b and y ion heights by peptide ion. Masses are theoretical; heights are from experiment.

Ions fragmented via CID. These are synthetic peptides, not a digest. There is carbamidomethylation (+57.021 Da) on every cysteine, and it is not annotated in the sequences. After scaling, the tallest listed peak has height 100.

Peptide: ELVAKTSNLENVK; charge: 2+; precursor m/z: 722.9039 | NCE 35
243.134 14 b2
246.181 5 y2
342.202 8 b3
360.224 11 y3
365.211 1 b7²⁺
402.217 1 y7²⁺
413.239 6 b4
422.232 1 b8²⁺
452.740 1 y8²⁺
489.267 9 y4
516.788 10 y9²⁺
541.334 6 b5
543.295 4 b10²⁺
552.306 18 y10²⁺
600.317 60 b11²⁺
601.841 71 y11²⁺
602.351 17 y5
642.382 9 b6
658.383 26 y12²⁺
716.394 4 y6
729.414 1 b7
803.426 27 y7
843.457 3 b8
904.473 100 y8
956.541 4 b9
1032.568 50 y9
1085.584 9 b10
1103.605 32 y10
1199.627 23 b11
1202.674 23 y11
1298.695 20 b12
1315.758 1 y12

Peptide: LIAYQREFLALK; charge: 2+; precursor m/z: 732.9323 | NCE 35
227.175 15 b2
260.197 53 y2
298.213 25 b3
331.234 49 y3
373.221 9 b6²⁺
444.318 28 y4
461.276 5 b4
502.798 20 y8²⁺
511.277 33 b8²⁺
567.819 13 b9²⁺
584.330 24 y9²⁺
591.386 59 y5
603.338 100 b10²⁺
619.848 47 y10²⁺
720.429 29 y6
745.436 13 b6
874.478 34 b7
876.530 24 y7
1004.589 20 y8
1021.547 32 b8
1134.631 41 b9
1167.652 6 y9
1205.668 64 b10
1238.689 23 y10
1318.752 24 b11
1351.773 1 y11

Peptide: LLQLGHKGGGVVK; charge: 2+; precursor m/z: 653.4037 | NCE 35
227.175 4 b2
246.181 2 y2
345.250 1 y3
355.234 20 b3
391.238 6 y8²⁺
402.271 3 y4
424.261 1 b8²⁺
459.293 3 y5
468.318 4 b4
476.290 5 y10²⁺
481.283 2 b10²⁺
516.314 17 y6
525.340 4 b5
540.320 21 y11²⁺
580.351 16 b12²⁺
596.862 19 y12²⁺
644.409 100 y7
662.398 6 b6
781.468 9 y8
790.493 9 b7
838.489 33 y9
847.515 2 b8
904.536 3 b9
951.573 23 y10
961.558 1 b10
1060.626 9 b11
1079.632 3 y11
1159.695 10 b12
1192.716 1 y12

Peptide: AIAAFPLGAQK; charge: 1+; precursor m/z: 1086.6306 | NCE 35
327.203 1 b4
346.208 1 y3
403.230 11 y4
474.271 2 b5
516.314 2 y5
571.324 3 b6
613.367 100 y6
684.408 3 b7
741.429 6 b8
760.435 23 y7
812.466 11 b9
831.472 16 y8
902.509 18 y9
940.525 7 b10
1015.594 1 y10

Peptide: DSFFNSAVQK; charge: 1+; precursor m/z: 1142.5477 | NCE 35
350.135 2 b3
374.240 12 y3
445.277 15 y4
497.203 4 b4
532.309 23 y5
611.246 5 b5
646.352 21 y6
698.278 7 b6
769.315 18 b7
793.420 23 y7
868.384 29 b8
940.489 16 y8
996.442 7 b9
1027.521 100 y9

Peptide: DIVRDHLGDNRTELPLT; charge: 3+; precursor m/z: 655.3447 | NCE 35
229.118 1 b2
233.150 1 y2
300.161 1 b5²⁺
328.187 1 b3
330.202 7 y3
368.690 1 b6²⁺
415.243 1 y7²⁺
425.233 2 b7²⁺
443.286 1 y4
453.743 1 b8²⁺
472.264 1 y8²⁺
484.288 1 b4
529.777 1 y9²⁺
568.278 1 b10²⁺
572.329 3 y5
599.315 2 b5
614.830 2 y11²⁺
646.329 2 b11²⁺
673.377 1 y6
683.360 1 y12²⁺
696.853 1 b12²⁺
736.374 4 b6
740.873 1 y13²⁺
761.374 7 b13²⁺
817.916 67 b14²⁺
818.924 100 y14²⁺
829.478 1 y7
849.458 1 b7
866.442 1 b15²⁺
868.458 2 y15²⁺
906.479 1 b8
922.984 31 b16²⁺
943.521 1 y8
1021.506 2 b9
1058.548 1 y9
1115.569 2 y10
1135.549 1 b10
1228.653 1 y11
1521.740 1 b13

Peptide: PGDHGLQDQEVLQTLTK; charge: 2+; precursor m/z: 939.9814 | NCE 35
270.108 1 b3
361.245 4 y3
407.167 8 b4
462.292 10 y4
464.189 5 b5
466.277 1 y8²⁺
474.712 1 b9²⁺
530.306 2 y9²⁺
539.233 4 b10²⁺
577.273 11 b6
588.768 9 b11²⁺
590.351 9 y5
645.310 5 b12²⁺
703.435 17 y6
705.331 13 b7
708.391 2 y12²⁺
709.339 8 b13²⁺
759.863 10 b14²⁺
802.503 16 y7
805.431 100 y14²⁺
816.405 4 b15²⁺
820.358 34 b8
862.944 10 y15²⁺
866.929 12 b16²⁺
891.455 6 y16²⁺
948.417 4 b9
1059.604 29 y9
1077.460 15 b10
1174.631 17 y10
1176.528 27 b11
1289.612 21 b12
1302.690 12 y11
1415.774 7 y12
1417.671 15 b13
1472.796 19 y13
1518.718 4 b14
1609.854 3 y14
1631.802 5 b15
1724.881 1 y15
1732.850 1 b16
1781.903 1 y16

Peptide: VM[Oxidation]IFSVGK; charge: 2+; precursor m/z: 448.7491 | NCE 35
147.113 1 y1
195.621 1 y4²⁺
204.134 4 y2
247.111 25 b2
269.155 1 y5²⁺
303.203 2 y3
325.697 1 y6²⁺
360.195 11 b3
390.235 8 y4
399.215 11 y7²⁺
507.264 2 b4
537.303 27 y5
594.296 1 b5
650.387 100 y6
693.364 2 b6
750.385 1 b7
797.423 10 y7

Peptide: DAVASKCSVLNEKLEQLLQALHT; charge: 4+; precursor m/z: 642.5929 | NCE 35
187.071 2 b2
221.126 1 y4²⁺
257.124 7 y2
285.156 2 y5²⁺
286.140 7 b3
341.698 7 y6²⁺
357.177 3 b4
366.671 1 b7²⁺
370.208 7 y3
398.240 3 y7²⁺
410.187 1 b8²⁺
441.246 17 y4
444.209 2 b5
459.721 6 b9²⁺
462.269 2 y8²⁺
468.238 1 b13³⁺
505.933 1 b14³⁺
512.951 1 y13³⁺
516.263 7 b10²⁺
526.790 1 y9²⁺
548.947 2 b15³⁺
550.646 4 y14³⁺
569.304 63 y5
572.304 1 b6
573.285 3 b11²⁺
583.332 1 y10²⁺
583.668 2 y15³⁺
612.679 2 y16³⁺
629.328 27 b17³⁺
647.380 1 y11²⁺
666.023 1 y17³⁺
667.022 27 b18³⁺
682.388 26 y6
701.853 1 b13²⁺
708.721 3 y18³⁺
709.709 7 b19³⁺
711.901 5 y12²⁺
732.334 4 b7
737.732 18 y19³⁺
758.395 3 b14²⁺
761.411 32 y20³⁺
768.923 40 y13²⁺
771.082 37 b21³⁺
795.472 11 y7
816.769 35 b22³⁺
819.367 4 b8
822.917 15 b15²⁺
825.465 43 y14²⁺
874.999 2 y15²⁺
886.946 80 b16²⁺
918.435 13 b9
918.515 13 y16²⁺
923.531 1 y8
943.488 100 b17²⁺
998.530 1 y17²⁺
1000.030 11 b18²⁺
1031.519 2 b10
1052.573 1 y9
1062.578 1 y18²⁺
1064.059 1 b19²⁺
1099.578 5 b20²⁺
1141.612 1 y20²⁺
1145.562 1 b11
1165.658 1 y10
1224.649 1 b22²⁺
1274.604 1 b12

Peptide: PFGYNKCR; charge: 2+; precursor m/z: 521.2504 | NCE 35
175.119 4 y1
245.128 14 b2
289.147 1 y4²⁺
302.150 8 b3
335.150 9 y2
354.179 1 b6²⁺
370.679 2 y5²⁺
399.190 32 y6²⁺
434.195 1 b7²⁺
463.245 13 y3
465.213 6 b4
472.724 83 y7²⁺
577.287 23 y4
579.256 3 b5
707.351 5 b6
740.351 11 y5
797.372 100 y6
867.382 3 b7
944.441 18 y7

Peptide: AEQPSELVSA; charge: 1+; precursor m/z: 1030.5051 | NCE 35
329.146 1 b3
389.239 1 y4
426.198 1 b4
513.230 1 b5
518.282 1 y5
642.273 6 b6
702.367 31 y7
755.357 28 b7
830.425 8 y8
854.425 100 b8
941.457 45 b9
959.468 24 y9

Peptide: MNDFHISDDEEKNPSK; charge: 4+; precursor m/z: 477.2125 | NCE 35
147.113 2 y1
166.102 1 y3²⁺
191.783 1 y5³⁺
223.124 1 y4²⁺
234.145 1 y2
246.091 2 b2
277.812 1 y7³⁺
287.171 1 y5²⁺
316.154 1 y8³⁺
323.126 1 b5²⁺
331.198 2 y3
351.693 5 y6²⁺
354.496 1 y9³⁺
361.118 4 b3
379.668 2 b6²⁺
383.507 1 y10³⁺
416.214 4 y7²⁺
421.202 3 y11³⁺
423.184 4 b7²⁺
445.241 4 y4
480.698 1 b8²⁺
508.186 1 b4
515.911 23 y13³⁺
531.241 2 y9²⁺
538.211 3 b9²⁺
554.253 21 y14³⁺
558.235 1 b14³⁺
573.336 4 y5
574.757 6 y10²⁺
592.267 100 y15³⁺
602.732 4 b10²⁺
631.299 6 y11²⁺
645.245 2 b5
667.254 1 b11²⁺
699.828 2 y12²⁺
702.378 1 y6
731.301 1 b12²⁺
758.329 1 b6
773.363 1 y13²⁺
831.421 1 y7
836.849 1 b14²⁺
845.361 1 b7
887.898 1 y15²⁺
946.448 1 y8
960.388 1 b8
1075.415 1 b9
1204.458 1 b10
1333.500 1 b11

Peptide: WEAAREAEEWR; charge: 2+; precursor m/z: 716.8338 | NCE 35
316.129 6 b2
361.198 40 y2
372.177 1 b6²⁺
387.166 4 b3
407.696 1 b7²⁺
410.185 1 y6²⁺
458.203 3 b4
472.217 6 b8²⁺
488.236 6 y7²⁺
490.241 29 y3
523.754 6 y8²⁺
536.738 1 b9²⁺
559.273 100 y9²⁺
614.305 9 b5
619.283 8 y4
623.794 3 y10²⁺
629.778 4 b10²⁺
690.321 21 y5
743.347 8 b6
814.384 4 b7
819.363 15 y6
943.427 41 b8
975.464 1 y7
1046.501 1 y8
1072.469 64 b9
1117.538 1 y9
1258.549 19 b10